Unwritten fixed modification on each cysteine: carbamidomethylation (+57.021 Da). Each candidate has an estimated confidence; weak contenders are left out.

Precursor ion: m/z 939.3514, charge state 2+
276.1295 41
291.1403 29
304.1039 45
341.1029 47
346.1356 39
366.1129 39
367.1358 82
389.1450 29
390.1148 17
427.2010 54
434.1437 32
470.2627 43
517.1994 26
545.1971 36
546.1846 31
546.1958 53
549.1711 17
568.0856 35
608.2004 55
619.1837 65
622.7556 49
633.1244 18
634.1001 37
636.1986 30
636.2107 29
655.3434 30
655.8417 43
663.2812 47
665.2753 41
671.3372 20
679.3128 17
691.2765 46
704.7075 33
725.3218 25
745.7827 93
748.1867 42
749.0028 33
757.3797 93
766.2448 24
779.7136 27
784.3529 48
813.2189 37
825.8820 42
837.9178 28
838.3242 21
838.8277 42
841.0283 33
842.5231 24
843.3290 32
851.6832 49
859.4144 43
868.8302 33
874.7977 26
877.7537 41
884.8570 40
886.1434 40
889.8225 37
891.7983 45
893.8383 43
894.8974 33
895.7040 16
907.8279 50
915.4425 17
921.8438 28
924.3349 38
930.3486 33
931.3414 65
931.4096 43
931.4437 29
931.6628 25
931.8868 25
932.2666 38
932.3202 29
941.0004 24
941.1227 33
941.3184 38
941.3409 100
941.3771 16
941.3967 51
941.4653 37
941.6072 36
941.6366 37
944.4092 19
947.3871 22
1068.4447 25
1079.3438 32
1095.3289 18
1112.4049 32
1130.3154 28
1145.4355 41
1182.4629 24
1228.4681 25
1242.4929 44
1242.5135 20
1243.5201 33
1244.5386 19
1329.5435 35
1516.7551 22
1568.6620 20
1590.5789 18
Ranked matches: {"SDWCSPSNCDEIHDR": 0.65}
Neutral mass: 1876.688 Da
Fragment matches: 389.15 -> b3 | 427.20 -> y3 | 549.17 -> b4 | 636.21 -> b5 | 665.28 -> y11(2+) | 784.35 -> y6 | 838.32 -> y13(2+) | 838.83 -> y13(2+)+i | 930.35 -> prec-H2O(2+) | 1242.51 -> y10 | 1329.54 -> y11

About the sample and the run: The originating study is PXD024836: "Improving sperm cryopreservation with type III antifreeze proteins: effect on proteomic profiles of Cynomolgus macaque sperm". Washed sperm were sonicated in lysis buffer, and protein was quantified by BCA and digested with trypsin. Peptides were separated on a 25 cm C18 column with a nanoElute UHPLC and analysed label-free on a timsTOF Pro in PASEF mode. Experimental condition: organism: Macaca fascicularis; material: sperm. The sample was digested using trypsin. Mass spectrometer: timsTOF Pro.